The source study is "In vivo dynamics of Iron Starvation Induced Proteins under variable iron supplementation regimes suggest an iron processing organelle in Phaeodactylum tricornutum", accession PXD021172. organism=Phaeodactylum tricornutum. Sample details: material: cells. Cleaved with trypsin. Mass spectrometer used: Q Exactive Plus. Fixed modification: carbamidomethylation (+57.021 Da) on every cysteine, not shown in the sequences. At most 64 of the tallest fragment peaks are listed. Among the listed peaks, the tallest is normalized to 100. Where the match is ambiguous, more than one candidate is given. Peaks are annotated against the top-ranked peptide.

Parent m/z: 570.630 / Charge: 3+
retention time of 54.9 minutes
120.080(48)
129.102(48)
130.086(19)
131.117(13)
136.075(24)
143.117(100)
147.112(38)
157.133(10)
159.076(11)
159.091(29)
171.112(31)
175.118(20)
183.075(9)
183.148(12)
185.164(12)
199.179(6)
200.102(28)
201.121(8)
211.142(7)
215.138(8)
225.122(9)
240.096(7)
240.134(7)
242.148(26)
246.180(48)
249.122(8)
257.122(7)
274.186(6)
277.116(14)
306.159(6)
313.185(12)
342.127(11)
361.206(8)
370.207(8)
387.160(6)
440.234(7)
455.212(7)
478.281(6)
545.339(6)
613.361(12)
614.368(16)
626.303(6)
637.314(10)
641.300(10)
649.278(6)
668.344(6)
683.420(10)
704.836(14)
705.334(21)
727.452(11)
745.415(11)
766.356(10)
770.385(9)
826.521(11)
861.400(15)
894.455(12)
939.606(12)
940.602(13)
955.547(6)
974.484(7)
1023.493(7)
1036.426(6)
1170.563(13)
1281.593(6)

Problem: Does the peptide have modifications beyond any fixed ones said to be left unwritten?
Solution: No reportable modification.

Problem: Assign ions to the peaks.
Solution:
m/z 147.112: y1 +K
m/z 246.180: y2 +V
m/z 361.206: y3 +D
m/z 637.314: y5 +FE
m/z 766.356: y6 +E
m/z 894.455: y7 +K
m/z 1023.493: y8 +E
m/z 1170.563: y9 +F
m/z 770.385: y12^2 +IQQ
m/z 171.112: b2 +AV
m/z 129.102: y1-H2O
m/z 130.086: y1-NH3
m/z 1281.593: y10-NH3
m/z 641.300: y10-NH3^2
m/z 704.836: y11-H2O^2
m/z 705.334: y11-NH3^2
m/z 143.117: a2
m/z 242.148: int(IQ)
m/z 249.122: int(FE-CO)
m/z 257.122: int(QQ)
m/z 277.116: int(FE)
m/z 370.207: int(IQQ)
m/z 120.080: imm(F)

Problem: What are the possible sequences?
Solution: AVIQQFEKEFEDVK (99%)

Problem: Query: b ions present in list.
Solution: b2.

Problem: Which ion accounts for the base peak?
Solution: It is a2 at m/z 143.117: the first 2 residues (AV), charge 1+, minus CO.